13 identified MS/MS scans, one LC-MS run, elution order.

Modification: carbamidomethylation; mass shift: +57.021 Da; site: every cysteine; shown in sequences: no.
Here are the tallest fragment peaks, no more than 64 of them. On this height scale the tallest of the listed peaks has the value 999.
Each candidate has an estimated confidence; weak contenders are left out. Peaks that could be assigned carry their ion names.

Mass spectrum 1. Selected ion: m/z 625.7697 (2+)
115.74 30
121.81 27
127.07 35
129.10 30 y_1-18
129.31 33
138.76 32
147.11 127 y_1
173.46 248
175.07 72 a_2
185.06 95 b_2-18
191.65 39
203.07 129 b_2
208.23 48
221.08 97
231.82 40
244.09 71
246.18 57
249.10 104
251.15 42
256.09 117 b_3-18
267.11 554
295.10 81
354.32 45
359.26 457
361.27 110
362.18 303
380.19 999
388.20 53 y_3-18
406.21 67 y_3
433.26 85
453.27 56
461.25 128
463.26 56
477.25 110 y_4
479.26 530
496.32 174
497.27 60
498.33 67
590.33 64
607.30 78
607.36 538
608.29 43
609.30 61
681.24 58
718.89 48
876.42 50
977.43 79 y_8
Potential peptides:
#1 DSADQQEAMQK, probability 90%
Chemical formula: C48H79N15O22S
Share of listed intensity explained: 14%
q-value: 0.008

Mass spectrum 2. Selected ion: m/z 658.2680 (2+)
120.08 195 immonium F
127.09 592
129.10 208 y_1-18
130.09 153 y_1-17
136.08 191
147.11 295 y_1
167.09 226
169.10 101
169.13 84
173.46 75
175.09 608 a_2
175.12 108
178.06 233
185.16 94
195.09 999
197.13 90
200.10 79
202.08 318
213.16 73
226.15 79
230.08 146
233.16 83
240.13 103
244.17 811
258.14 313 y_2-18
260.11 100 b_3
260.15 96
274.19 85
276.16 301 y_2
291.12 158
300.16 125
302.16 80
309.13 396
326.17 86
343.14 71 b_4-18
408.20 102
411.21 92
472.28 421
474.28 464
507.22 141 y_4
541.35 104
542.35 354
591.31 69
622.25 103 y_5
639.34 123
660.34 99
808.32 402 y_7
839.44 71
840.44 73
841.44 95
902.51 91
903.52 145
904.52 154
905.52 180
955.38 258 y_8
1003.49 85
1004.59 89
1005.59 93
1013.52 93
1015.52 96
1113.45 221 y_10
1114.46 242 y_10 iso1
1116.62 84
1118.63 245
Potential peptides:
#1 AMGTFGEDCAEK, probability 99%
Chemical formula: C53H82N14O21S2
Share of listed intensity explained: 29%
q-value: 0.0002

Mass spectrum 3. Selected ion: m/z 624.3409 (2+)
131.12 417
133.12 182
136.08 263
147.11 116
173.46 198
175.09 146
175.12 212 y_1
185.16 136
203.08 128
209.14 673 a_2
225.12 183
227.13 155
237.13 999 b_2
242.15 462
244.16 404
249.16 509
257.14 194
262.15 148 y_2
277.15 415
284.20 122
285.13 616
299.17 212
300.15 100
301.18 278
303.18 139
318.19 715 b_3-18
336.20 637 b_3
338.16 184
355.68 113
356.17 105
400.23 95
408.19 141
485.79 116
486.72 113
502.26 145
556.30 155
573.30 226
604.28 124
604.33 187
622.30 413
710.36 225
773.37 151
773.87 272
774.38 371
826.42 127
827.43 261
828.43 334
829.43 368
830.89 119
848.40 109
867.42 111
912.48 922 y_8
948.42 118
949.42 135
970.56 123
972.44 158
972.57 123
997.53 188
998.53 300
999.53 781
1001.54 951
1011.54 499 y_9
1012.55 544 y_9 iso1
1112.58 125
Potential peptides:
#1 HVVPIVPDESR, probability 90%
Chemical formula: C55H90N16O17
Share of listed intensity explained: 29%
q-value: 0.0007
Probably mixed in: YIMMHAPTER, 2+, precursor 624.80. Ions: b_2 277.15, b_3 408.19, y_4 502.26, y_5 573.30, y_6 710.36, y_8 972.44

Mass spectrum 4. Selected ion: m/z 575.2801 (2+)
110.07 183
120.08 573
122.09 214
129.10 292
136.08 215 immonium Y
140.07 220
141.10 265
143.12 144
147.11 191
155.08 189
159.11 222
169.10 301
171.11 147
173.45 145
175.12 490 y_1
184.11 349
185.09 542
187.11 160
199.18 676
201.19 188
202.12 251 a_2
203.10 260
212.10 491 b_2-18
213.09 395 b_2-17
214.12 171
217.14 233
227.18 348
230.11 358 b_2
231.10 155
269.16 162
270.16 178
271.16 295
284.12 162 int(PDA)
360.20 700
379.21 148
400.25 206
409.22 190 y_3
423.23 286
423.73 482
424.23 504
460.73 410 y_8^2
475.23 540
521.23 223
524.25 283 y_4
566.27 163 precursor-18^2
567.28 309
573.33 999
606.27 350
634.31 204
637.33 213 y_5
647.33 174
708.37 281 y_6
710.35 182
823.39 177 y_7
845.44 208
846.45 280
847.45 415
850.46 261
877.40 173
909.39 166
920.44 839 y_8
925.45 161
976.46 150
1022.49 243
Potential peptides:
#1 QTPDALDAYR, probability 98%
Chemical formula: C49H76N14O18
Share of listed intensity explained: 26%
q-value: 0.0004

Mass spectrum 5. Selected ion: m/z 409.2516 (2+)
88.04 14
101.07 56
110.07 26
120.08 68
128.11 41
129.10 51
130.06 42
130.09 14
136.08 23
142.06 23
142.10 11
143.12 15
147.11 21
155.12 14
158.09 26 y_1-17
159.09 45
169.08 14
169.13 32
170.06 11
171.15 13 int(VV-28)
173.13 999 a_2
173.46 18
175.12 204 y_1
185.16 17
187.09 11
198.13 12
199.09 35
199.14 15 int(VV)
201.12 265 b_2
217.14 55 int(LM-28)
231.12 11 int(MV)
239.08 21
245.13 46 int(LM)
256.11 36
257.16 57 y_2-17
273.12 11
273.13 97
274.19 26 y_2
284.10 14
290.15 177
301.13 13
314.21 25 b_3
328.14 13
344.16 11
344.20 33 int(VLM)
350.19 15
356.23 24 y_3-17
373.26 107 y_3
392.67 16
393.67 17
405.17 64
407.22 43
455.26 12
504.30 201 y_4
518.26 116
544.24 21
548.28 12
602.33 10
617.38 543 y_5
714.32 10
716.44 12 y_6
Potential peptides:
#1 TVLMVVR, probability 99%
Chemical formula: C36H68N10O9S
Share of listed intensity explained: 67%
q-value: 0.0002

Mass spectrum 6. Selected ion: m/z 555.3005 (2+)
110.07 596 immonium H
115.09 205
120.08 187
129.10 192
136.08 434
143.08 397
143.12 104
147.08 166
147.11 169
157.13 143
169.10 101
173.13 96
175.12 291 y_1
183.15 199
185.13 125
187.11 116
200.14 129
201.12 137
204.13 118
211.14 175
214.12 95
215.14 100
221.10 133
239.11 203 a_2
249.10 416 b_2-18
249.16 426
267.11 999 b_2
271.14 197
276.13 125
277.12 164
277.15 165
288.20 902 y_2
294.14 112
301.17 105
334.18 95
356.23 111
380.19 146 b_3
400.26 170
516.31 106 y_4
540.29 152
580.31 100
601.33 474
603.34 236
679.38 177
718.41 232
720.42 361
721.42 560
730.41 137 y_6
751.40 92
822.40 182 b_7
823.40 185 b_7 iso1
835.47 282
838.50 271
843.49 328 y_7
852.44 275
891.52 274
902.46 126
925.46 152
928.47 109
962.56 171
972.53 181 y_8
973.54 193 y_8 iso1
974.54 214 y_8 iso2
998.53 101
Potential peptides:
#1 HEIVDLDLR, probability 99%
Chemical formula: C48H80N14O16
Share of listed intensity explained: 35%
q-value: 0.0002

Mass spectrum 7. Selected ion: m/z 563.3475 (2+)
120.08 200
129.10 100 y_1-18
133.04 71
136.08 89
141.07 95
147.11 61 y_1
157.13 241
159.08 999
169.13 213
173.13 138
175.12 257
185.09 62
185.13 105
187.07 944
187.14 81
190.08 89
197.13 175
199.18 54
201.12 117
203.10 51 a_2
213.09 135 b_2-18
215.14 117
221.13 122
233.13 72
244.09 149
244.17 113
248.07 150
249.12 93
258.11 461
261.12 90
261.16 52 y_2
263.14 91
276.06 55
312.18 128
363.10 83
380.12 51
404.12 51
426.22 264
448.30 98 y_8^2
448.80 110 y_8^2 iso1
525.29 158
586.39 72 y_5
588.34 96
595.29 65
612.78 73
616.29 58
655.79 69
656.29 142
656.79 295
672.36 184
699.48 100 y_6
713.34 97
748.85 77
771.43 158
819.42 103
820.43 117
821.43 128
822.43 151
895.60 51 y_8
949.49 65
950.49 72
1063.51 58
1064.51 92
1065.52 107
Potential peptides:
#1 ETPVILIVNK, probability 90%
Chemical formula: C52H92N12O15
Share of listed intensity explained: 9%
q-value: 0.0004

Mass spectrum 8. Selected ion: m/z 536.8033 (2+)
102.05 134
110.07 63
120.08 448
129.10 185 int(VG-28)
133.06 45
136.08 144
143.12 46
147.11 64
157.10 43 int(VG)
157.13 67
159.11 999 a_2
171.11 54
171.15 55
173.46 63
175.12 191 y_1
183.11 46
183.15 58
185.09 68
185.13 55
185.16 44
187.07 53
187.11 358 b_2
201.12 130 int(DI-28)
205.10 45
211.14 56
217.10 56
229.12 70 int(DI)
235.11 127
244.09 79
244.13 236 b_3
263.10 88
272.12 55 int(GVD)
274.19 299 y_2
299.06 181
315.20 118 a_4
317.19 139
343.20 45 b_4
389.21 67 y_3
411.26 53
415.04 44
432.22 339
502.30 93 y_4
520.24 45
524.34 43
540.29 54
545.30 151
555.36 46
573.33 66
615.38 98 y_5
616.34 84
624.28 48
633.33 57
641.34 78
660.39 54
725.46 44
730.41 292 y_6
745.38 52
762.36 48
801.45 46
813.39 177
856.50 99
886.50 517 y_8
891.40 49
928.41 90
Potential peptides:
#1 SVGVDIIDVR, probability 99%
Chemical formula: C46H81N13O16
Share of listed intensity explained: 48%
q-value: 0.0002

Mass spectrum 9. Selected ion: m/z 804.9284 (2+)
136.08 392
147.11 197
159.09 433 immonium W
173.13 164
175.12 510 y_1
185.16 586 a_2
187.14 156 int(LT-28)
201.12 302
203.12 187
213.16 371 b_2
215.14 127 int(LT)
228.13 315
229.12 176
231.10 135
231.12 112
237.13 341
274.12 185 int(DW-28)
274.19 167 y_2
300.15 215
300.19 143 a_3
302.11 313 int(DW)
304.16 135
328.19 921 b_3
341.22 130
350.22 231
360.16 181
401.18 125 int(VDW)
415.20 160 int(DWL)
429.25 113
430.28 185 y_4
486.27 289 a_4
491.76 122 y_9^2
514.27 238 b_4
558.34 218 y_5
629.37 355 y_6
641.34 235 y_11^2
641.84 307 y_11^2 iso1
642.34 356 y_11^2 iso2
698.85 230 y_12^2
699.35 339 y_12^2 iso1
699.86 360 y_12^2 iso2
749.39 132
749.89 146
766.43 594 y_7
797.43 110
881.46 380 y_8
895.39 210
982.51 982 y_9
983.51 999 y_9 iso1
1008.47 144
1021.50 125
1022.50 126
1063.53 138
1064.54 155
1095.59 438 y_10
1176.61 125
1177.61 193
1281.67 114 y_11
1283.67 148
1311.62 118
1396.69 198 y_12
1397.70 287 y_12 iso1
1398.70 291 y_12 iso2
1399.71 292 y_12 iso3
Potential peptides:
#1 IVDWLTDHAQGVVR, probability 99%
Chemical formula: C72H113N21O21
Share of listed intensity explained: 70%
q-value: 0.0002

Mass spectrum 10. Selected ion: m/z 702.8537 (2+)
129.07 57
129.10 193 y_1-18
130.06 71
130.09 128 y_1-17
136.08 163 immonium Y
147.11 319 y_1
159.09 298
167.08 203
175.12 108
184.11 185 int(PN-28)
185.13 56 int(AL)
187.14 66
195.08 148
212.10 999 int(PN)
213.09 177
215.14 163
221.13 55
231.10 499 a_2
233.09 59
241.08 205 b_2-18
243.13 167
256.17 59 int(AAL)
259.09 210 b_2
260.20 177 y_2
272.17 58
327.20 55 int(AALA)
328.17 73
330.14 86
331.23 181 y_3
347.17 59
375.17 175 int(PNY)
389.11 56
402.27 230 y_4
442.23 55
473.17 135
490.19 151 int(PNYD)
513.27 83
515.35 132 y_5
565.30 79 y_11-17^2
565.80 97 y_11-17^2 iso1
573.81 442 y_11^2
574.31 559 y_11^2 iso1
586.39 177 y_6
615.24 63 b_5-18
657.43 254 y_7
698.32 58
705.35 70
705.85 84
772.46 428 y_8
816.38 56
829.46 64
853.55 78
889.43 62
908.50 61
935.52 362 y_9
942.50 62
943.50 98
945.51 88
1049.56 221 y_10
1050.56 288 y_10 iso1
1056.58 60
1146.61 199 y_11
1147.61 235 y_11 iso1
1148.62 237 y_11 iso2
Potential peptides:
#1 EEPNYDAALAALK, probability 99%
Chemical formula: C62H97N15O22
Share of listed intensity explained: 72%
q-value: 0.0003

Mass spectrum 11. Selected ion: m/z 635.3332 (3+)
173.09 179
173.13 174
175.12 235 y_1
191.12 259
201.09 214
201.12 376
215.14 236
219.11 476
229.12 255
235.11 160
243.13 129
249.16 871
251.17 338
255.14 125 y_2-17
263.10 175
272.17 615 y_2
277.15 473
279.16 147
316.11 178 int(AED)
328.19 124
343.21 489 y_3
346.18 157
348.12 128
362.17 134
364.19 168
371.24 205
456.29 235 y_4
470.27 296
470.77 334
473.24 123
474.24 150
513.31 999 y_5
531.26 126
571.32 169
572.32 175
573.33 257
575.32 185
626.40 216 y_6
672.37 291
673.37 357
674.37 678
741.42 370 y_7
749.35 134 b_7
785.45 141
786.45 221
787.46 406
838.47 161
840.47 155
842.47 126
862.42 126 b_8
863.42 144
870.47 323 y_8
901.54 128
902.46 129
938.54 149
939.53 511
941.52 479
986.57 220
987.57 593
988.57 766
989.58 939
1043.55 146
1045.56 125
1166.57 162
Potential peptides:
#1 QTVAEYGLTAEDLGLAPR, probability 90%
Chemical formula: C83H134N22O29
Share of listed intensity explained: 22%
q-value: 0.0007

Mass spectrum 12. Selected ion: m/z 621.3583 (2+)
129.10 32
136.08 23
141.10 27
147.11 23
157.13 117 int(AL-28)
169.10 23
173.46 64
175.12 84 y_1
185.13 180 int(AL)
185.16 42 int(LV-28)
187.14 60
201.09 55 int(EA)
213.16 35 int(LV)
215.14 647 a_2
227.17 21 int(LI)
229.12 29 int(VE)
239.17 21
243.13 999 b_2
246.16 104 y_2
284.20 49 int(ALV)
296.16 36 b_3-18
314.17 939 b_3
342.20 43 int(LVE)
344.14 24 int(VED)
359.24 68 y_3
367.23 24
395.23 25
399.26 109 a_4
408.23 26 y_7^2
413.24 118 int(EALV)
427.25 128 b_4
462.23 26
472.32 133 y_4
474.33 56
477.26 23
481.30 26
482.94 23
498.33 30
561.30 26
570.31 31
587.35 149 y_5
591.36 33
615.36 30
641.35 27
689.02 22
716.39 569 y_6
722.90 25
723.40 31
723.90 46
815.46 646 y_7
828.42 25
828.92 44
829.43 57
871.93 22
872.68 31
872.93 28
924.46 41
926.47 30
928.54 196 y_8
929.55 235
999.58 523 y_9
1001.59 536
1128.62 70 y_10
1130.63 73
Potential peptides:
#1 LEALVEDLIAR, probability 99%
Chemical formula: C55H96N14O18
Share of listed intensity explained: 76%
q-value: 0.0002

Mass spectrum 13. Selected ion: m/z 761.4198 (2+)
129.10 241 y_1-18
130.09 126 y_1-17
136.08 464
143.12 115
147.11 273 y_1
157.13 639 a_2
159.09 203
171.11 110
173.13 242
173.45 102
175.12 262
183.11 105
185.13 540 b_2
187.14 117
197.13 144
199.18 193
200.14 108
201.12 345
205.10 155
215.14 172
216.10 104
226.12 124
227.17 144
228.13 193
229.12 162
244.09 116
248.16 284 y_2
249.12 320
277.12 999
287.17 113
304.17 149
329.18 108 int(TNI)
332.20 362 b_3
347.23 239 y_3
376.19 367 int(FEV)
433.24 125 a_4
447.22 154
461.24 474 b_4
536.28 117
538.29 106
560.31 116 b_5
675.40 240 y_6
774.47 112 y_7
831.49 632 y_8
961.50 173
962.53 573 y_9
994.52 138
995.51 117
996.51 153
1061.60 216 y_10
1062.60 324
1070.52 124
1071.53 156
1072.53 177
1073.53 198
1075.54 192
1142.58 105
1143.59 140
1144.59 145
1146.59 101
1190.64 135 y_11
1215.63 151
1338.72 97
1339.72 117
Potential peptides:
#1 AIFEVMGVTNIVTK, probability 99%
Chemical formula: C69H116N16O20S
Share of listed intensity explained: 41%
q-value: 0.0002

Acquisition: The proteins underwent trypsin digestion. Note that the data were acquired on Orbitrap Fusion with HCD fragmentation.